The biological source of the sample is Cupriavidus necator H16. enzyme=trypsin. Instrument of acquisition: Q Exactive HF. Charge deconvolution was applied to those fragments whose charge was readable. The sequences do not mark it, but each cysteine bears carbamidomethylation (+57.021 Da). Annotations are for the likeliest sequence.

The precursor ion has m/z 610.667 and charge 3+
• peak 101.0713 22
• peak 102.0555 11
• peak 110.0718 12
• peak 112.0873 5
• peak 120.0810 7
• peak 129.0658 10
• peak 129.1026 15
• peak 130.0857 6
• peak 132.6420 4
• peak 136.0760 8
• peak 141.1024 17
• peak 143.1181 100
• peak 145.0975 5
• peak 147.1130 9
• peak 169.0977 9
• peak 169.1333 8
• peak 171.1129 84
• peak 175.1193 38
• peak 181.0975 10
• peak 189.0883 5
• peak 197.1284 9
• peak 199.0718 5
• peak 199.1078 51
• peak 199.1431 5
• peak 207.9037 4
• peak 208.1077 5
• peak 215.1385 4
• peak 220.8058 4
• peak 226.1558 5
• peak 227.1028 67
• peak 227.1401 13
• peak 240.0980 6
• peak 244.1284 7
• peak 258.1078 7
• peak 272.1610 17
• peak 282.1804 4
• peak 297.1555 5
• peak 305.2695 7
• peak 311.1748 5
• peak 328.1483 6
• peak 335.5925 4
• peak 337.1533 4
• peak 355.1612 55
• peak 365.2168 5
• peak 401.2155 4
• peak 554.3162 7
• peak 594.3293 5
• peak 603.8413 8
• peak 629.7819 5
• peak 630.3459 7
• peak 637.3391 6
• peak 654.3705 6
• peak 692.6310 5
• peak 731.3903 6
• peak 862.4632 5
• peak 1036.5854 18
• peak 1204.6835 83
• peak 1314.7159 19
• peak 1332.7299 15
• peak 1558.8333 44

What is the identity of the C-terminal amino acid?
Arginine [R].

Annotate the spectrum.
y1 +R 175.1193
y3 +PE 401.2155
y5 +PR 654.3705
y9 1036.5854
y10++ +A 554.3162
y11 +P 1204.6835
y12 +Q 1332.7299
y13++ +E 731.3903
y14 +P 1558.8333
b2 +GI 171.1129
b3 +T 272.1610
y5-NH3 637.3391
y11-NH3++ 594.3293
y12-H2O 1314.7159
a2 143.1181
internal-PA-CO 141.1024
internal-PA 169.0977
internal-PV-CO 169.1333
internal-TP-H2O 181.0975
internal-PV 197.1284
internal-TP 199.1078
internal-IT 215.1385
internal-PE 227.1028
internal-EQ-H2O 240.0980
internal-EQ 258.1078
internal-QPA 297.1555
internal-TPE 328.1483
internal-PEQ-H2O 337.1533
internal-PEQ 355.1612
internal-PAPV 365.2168
immonium Q 101.0713
immonium E 102.0555
immonium R-NH3 112.0873

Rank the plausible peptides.
GITPEQPAPVSVPRPER [very strong, 99%]